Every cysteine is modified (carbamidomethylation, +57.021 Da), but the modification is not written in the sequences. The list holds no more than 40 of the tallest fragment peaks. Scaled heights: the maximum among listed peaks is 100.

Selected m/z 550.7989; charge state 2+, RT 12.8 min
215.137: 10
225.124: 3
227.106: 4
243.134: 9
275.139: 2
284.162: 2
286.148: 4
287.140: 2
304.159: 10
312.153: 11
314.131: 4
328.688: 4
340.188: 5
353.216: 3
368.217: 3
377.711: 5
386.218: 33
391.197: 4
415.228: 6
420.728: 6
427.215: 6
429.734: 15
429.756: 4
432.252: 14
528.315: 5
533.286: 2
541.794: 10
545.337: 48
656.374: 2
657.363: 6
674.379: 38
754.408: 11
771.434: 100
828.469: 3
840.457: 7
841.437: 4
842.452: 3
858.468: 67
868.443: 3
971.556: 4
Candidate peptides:
1. ELSPELKER (confidence 0.99)
Calculated monoisotopic mass: 1099.5873 Da | Share of listed intensity explained: 92% | Backbone bonds with an ion: 7 of 8 | Measured neutral mass: 1099.583 Da | Order not shown by the fragments: E8-R9
Peak identities: y2 304.159, y3 432.252, y4 545.337, y5 674.379, y6 771.434, y6^2 386.218, y7 858.468, y7^2 429.734, y8 971.556, b2 243.134, b4 427.215, y2-18 286.148, y2-17 287.140, y3-17 415.228, y4-17 528.315, y5-18 656.374, y5-17 657.363, y5-18^2 328.688, y6-17 754.408, y6-17^2 377.711, y7-18 840.457, y7-17 841.437, y7-18^2 420.728, b2-18 225.124, b3-18 312.153, a2 215.137, parent-18^2 541.794, internal-SPE 314.131

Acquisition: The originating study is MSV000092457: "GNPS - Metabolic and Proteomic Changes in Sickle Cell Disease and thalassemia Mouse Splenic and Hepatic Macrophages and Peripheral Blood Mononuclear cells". The sample originates from Mus musculus. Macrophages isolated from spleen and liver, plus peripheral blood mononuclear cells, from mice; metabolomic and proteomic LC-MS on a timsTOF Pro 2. Experimental condition: material: spleen macrophages; health: beta-thalassemia; genotype: Hbbth3/+ (heterozygous beta1/beta2 globin deletion). Digestion enzyme: trypsin. The data come from timsTOF Pro 2.